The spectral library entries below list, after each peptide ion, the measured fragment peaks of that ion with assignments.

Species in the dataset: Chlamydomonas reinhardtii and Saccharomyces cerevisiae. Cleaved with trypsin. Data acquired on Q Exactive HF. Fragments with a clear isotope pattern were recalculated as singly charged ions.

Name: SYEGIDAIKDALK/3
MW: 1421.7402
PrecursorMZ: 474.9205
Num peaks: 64
101.072 7
102.055 5 immonium E
110.072 4
120.081 21
129.102 44 y1-H2O
130.087 27 y1-NH3
133.086 9
134.994 5
136.076 29 immonium Y
143.118 98
147.113 45 y1
157.134 17
159.077 16
171.113 22
175.120 16
178.054 5
178.086 8
183.113 5
183.151 4
185.130 5
185.166 4
187.072 21
200.140 7
201.124 11
210.026 7
223.108 100 a2
224.063 6
228.135 8
229.117 8
244.130 6
245.078 4
251.102 7 b2
251.128 10
254.151 6
260.197 13 y2
282.146 4 int(EGI-H2O)
286.140 18 int(GID)
300.156 9 int(EGI)
331.235 6 y3
357.172 5
397.171 8
428.251 11 y4-H2O
432.258 15
446.261 11 y4
468.208 7
469.277 4
478.303 5
489.279 6
574.355 11 y5
575.329 8
586.333 26
606.398 9
614.312 7
687.437 7 y6
721.427 34
758.478 9 y7
761.391 4
834.511 17
873.501 30 y8
905.548 15
1002.557 5
1020.574 50
1043.616 13 y10
1154.636 13 y11-H2O
Probability: 0.99